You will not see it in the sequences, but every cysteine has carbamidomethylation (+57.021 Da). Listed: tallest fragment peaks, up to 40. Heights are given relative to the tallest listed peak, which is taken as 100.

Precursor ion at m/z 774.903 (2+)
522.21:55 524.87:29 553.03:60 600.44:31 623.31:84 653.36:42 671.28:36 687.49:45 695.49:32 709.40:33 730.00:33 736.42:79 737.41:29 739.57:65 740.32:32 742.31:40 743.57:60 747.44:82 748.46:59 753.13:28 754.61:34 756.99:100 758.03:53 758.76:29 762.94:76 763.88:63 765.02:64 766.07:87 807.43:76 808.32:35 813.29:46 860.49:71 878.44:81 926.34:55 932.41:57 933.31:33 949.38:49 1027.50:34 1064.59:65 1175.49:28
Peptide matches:
  AGGLDADAAALTAYLR, probability 0.99
PTMs: none; Share of listed intensity explained: 44%; Bonds covered: 8 of 15; Measured neutral mass: 1547.791 Da
Peak identities:
m/z 766.07: p-H2O 2+
m/z 623.31: y5
m/z 878.44: y8
m/z 736.42: y6
m/z 807.43: y7
m/z 739.57: y15 2+
m/z 1064.59: y10
m/z 522.21: y4
m/z 926.34: b11
m/z 949.38: y9
m/z 813.29: b10
m/z 742.31: b9
m/z 671.28: b8
m/z 808.32: y7 isotope
m/z 1027.50: b12
m/z 737.41: y6 isotope

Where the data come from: Protein digestion was performed with trypsin. These are CID spectra. Fragment tolerance: 0.5 m/z.